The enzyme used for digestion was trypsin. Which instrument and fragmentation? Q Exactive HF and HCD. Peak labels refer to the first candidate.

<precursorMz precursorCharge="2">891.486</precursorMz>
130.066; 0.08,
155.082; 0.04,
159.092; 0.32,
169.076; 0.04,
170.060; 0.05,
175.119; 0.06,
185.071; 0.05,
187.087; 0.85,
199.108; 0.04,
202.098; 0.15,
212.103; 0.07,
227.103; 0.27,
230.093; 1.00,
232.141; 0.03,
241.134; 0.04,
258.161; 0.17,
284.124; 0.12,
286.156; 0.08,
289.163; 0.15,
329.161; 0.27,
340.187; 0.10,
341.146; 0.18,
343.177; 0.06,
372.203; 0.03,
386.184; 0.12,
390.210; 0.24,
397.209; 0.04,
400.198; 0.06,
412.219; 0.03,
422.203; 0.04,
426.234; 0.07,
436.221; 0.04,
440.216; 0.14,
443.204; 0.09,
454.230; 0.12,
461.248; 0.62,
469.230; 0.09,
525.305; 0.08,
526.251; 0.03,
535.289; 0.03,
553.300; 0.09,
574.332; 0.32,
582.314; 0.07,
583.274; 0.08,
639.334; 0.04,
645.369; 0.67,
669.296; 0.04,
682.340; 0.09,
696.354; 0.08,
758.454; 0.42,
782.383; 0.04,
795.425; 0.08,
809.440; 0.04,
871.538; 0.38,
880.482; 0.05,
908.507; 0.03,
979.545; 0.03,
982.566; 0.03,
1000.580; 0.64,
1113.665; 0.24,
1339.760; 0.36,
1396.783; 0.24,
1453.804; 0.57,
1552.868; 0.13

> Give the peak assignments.
y1: 175.119
y2: 232.141
y3: 289.163
y4: 390.210
y5: 461.248
y6: 574.332
y7: 645.369
y8: 758.454
y9: 871.538
y10: 1000.580
y11: 1113.665
y13: 1339.760
y14: 1396.783
y15: 1453.804
y16: 1552.868
b1: 230.093
b2: 329.161
b3: 386.184
b4: 443.204
b6: 669.296
b7: 782.383
y4-H2O: 372.203
y10-H2O: 982.566
a1: 202.098
int GP: 155.082
int PE-CO: 199.108
int GGP: 212.103
int PE: 227.103
int GPE: 284.124
int PEI: 340.187
int GGPE: 341.146
int GPEI: 397.209
int PEIE: 469.230
int PEIEL: 582.314
imm. W: 159.092

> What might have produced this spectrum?
(carb)-WVGGPEIELIAIATGGR - 0.90

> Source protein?
T-complex protein 1 subunit epsilon (CCT5, P48643), residues 324 to 340.

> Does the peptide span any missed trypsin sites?
Missed cleavages: none.

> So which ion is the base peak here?
The ion at m/z 230.093 is b1, corresponding to the first residue (W), charge 1+.

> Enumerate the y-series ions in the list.
y1, y2, y3, y4, y5, y6, y7, y8, y9, y10, y11, y13, y14, y15 and y16.